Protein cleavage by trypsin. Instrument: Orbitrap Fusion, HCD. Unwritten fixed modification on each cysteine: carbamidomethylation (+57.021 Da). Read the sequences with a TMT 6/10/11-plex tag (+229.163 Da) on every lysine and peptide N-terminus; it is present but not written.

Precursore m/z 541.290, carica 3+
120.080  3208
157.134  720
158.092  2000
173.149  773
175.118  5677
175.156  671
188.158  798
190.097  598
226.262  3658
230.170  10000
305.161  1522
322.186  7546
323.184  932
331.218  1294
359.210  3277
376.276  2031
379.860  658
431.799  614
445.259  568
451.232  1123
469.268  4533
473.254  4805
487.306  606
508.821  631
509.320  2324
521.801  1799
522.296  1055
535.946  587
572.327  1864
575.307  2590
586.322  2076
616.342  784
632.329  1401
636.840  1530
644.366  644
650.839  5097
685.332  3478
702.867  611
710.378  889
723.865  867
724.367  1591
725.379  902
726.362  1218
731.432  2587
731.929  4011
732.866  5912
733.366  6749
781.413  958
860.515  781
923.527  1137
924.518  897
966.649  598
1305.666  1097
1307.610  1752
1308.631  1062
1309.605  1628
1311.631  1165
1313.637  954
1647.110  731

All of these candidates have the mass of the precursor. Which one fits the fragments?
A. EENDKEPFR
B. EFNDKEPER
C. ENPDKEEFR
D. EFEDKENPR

Answer: C
Matching b and y ions: 6 for A, 4 for B, 13 for C and 4 for D.

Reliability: 99%
Fragment ions: 120.080 imm(F); 158.092 y1-NH3+; 175.118 y1+; 230.170 whole tag; 305.161 y2-NH3+; 322.186 y2+; 331.218 a1+; 359.210 b1+; 445.259 a2+; 451.232 y3+; 469.268 y5++; 473.254 b2+; 487.306 int(KE); 521.801 b5++; 575.307 y7++; 586.322 b6++; 632.329 y8++; 650.839 b7++; 685.332 b4+; 724.367 b8++